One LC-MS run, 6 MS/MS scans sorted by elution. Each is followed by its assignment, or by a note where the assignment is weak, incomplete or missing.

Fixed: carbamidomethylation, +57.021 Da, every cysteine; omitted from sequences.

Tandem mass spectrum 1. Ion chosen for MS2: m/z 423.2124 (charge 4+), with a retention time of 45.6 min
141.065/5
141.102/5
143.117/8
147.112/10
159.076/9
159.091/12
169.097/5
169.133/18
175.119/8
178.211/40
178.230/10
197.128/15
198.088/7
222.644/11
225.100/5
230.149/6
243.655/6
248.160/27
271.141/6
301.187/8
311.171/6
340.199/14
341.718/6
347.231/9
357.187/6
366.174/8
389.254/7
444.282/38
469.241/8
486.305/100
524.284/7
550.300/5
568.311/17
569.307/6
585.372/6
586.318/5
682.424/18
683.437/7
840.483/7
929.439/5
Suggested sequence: GGK[+114.0429]AEDKEWMPVTK
Probability: 75%
Could also be: GGKAEDK[+114.0429]EWMPVTK [15%]
Fragment matches, assuming the first: {"y1": 147.11, "y2": 248.16, "y3": 347.23, "y4": 444.28, "y4++": 222.64, "b3": 357.19, "b8": 929.44, "y2-H2O": 230.15, "W immonium": 159.09}

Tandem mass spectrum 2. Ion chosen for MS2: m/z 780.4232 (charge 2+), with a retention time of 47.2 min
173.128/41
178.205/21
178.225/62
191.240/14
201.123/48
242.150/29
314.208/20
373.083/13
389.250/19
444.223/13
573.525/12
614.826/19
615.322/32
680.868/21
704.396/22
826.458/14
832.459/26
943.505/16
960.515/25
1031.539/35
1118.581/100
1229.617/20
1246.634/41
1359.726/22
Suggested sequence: SIIQSAQQDSIK[+114.0429]K
Probability: 85%
Could also be: SIIQSAQQDSIKK[+114.0429] [15%]
Elemental formula: C65H114N20O24; Calculated monoisotopic mass: 1558.8315 Da; Intensity explained: 68%; Bond coverage: 8 of 12
Fragment matches, assuming the first: {"y2": 389.25, "y5": 704.40, "y6": 832.46, "y7": 960.52, "y8": 1031.54, "y9": 1118.58, "y10": 1246.63, "y11": 1359.73, "b2": 201.12, "b3": 314.21, "y10-NH3": 1229.62, "y10-H2O++": 614.83, "a2": 173.13, "int(IQ)": 242.15}

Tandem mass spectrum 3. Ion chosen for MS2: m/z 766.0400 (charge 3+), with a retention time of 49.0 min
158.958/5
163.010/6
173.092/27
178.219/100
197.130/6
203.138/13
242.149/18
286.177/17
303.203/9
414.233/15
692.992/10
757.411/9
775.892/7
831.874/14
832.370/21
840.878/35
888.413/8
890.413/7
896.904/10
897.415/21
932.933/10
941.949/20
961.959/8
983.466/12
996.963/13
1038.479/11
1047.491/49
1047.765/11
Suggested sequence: TALQPLKHSDSK[+114.0429]EDDGQEIA
Probability: 45%
Could also be: TALQPLK[+114.0429]HSDSKEDDGQEIA [40%]
Fragment matches, assuming the first: {"y2": 203.14, "y16++": 941.95, "b2": 173.09, "b3": 286.18, "b4": 414.23, "b15++": 890.41, "b18++": 1047.49, "y16-H2O++": 932.93, "y17-H2O++": 996.96, "b18-H2O++": 1038.48}

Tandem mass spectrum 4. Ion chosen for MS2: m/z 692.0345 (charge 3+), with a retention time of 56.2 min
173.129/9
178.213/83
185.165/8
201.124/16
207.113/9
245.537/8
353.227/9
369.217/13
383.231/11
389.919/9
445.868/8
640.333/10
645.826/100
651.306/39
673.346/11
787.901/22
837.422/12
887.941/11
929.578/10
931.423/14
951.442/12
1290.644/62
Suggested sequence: ISVTVGNIPK[+114.0429]NSVSSSSQR
Probability: 90%
Elemental formula: C85H148N28O32; Calculated monoisotopic mass: 2073.0814 Da; Intensity explained: 56%; Bond coverage: 5 of 18
Fragment matches: {"y6": 651.31, "y9": 951.44, "y11": 1290.64, "y11++": 645.83, "y14++": 787.90, "b2": 201.12, "b4-H2O": 383.23, "a2": 173.13}

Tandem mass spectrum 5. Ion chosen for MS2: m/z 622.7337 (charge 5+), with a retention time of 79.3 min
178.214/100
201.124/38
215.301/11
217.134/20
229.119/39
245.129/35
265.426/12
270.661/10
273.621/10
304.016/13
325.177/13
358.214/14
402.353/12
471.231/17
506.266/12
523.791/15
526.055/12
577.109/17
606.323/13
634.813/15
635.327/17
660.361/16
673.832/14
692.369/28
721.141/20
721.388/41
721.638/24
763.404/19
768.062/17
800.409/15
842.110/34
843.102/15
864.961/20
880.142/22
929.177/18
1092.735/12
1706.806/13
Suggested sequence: VEPFLPGHYEVLDLKPNGK[+114.0429]VASVEMVK
Probability: 60%
Could also be: VEPFLPGHYEVLDLK[+114.0429]PNGKVASVEMVK [30%]
Fragment matches, assuming the first: {"y4": 506.27, "y6": 692.37, "y7": 763.40, "y15++": 864.96, "y22+++": 842.11, "y25^5": 577.11, "b2": 229.12, "b11++": 634.81, "a2": 201.12, "int(PFL)": 358.21}

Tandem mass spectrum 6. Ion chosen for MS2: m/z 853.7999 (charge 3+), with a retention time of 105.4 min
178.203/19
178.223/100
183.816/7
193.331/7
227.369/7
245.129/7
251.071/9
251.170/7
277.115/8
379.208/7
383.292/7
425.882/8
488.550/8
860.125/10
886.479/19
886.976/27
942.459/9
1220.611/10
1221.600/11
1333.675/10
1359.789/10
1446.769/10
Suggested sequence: EFITALIPEVILCTK[+114.0429]EVSVGAR
Probability: 60%
Fragment matches: {"y10": 1220.61, "y11": 1333.68, "y12": 1446.77, "y15++": 886.48, "b2": 277.12, "y15++ isotope": 886.98}

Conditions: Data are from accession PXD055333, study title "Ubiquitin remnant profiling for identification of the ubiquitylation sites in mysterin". The sample is from Homo sapiens. Conditions of this sample: strain: HEK293T; material: cells; extract: K-ε-GG ubiquitin remnant peptide enrichment. Enzyme used for proteolysis: trypsin. Fragmentation by HCD; spectra measured on Orbitrap Fusion Lumos.